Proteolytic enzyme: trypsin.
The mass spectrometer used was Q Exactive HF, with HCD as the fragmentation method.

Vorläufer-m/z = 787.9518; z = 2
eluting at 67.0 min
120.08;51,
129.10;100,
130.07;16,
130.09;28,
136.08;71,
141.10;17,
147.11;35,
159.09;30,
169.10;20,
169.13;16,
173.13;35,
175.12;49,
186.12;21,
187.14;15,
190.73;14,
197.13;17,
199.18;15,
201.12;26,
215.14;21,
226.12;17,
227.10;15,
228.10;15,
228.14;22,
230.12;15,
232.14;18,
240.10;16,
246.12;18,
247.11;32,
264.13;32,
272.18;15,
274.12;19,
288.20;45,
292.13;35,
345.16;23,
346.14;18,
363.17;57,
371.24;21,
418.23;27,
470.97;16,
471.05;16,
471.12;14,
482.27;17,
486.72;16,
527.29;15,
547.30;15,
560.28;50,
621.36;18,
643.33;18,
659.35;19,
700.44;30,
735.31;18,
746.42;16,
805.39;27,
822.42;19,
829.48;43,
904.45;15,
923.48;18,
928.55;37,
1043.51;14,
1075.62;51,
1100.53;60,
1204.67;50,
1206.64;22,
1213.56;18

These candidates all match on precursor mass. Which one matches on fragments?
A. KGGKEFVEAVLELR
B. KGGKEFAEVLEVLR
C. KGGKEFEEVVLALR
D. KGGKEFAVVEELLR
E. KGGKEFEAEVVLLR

A, peptide KGGKEFVEAVLELR. Matched fragment ions of the b and y series: 10 for A, 7 for B, 7 for C, 7 for D and 7 for E.

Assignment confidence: confident
Peak identities: imm F (120.08); b2-NH3 (169.10); y1 (175.12); b2 (186.12); b3-NH3 (226.12); y2 (288.20); b4 (371.24); b5-H2O (482.27); y6 (700.44); b7 (746.42); y7 (829.48); y8 (928.55); y9 (1075.62); y10 (1204.67)